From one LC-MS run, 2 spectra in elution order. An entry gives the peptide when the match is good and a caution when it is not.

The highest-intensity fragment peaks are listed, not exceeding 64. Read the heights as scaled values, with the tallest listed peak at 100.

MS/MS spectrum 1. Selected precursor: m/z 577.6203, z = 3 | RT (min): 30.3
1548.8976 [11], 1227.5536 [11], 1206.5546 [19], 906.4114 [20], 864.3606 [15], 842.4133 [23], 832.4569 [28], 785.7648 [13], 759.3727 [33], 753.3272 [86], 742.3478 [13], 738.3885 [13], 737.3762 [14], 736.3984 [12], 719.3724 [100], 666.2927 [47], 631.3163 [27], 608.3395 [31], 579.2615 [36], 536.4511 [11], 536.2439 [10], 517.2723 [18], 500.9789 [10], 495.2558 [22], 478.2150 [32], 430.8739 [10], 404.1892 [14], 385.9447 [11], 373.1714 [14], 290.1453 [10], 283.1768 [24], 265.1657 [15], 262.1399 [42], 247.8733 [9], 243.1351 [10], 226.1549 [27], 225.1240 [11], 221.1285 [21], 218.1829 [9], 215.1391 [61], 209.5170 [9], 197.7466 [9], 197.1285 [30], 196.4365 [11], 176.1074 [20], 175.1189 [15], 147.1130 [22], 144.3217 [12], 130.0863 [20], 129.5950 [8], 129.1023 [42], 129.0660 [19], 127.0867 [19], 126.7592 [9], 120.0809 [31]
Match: unknown

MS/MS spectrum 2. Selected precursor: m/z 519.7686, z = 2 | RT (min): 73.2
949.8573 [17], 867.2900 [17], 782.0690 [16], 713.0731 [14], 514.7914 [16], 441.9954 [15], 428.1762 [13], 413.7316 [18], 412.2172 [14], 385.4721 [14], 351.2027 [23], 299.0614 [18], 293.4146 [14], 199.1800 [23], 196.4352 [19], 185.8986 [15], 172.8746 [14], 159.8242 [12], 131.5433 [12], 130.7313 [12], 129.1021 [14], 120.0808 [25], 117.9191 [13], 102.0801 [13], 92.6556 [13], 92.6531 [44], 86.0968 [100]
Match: KEM(ox)PSVFGK (confidence 0.40)
Labelled peaks: [(120.0808, "immonium F"), (129.1021, "y1-18"), (351.2027, "y3")]

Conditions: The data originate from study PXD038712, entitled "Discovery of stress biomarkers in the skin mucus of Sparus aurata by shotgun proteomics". Taxonomy: Sparus aurata. Digested with trypsin. Acquisition was done on Q Exactive.